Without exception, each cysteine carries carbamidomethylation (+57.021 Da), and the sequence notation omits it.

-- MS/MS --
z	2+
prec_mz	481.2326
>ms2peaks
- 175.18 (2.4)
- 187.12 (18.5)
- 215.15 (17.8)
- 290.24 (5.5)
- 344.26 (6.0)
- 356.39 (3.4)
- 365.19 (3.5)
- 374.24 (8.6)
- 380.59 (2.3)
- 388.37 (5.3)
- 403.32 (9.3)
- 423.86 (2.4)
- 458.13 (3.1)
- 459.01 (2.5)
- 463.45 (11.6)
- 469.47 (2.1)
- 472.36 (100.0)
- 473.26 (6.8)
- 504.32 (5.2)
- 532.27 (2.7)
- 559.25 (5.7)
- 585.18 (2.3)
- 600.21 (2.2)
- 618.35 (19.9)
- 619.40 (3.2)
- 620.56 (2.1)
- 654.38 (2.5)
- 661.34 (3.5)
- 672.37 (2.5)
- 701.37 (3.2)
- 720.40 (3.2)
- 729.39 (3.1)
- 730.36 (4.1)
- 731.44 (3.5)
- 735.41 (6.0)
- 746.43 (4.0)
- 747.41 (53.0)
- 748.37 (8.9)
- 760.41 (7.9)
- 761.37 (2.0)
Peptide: DVENTIDR
ID confidence: firm
Modifications: none | Matched intensity: 78% | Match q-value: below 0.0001 | Precursor neutral mass: 960.451 Da
Ions assigned: y(1)+ = 175.18; y(2)+ = 290.24; y(3)+ = 403.32; y(4)+ = 504.32; y(5)+ = 618.35; y(6)+ = 747.41; y(6)++ = 374.24; y(7)++ = 423.86; b(2)+ = 215.15; b(3)+ = 344.26; b(4)+ = 458.13; b(5)+ = 559.25; b(6)+ = 672.37; y(6)-H2O+ = 729.39; y(6)-NH3+ = 730.36; b(6)-H2O+ = 654.38; a(2)+ = 187.12; precursor-H2O++ = 472.36; y(5)+ M+1 = 619.40; y(6)+ M+1 = 748.37

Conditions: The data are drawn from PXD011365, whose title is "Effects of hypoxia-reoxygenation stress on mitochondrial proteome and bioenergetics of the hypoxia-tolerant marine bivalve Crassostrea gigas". The sample was taken from Magallana gigas. Recorded for this sample: material: gill mitochondria; extract: phosphoprotein-enriched mitochondrial proteins. Proteolysis was carried out with trypsin. Fragment m/z values are accurate only to about 0.5.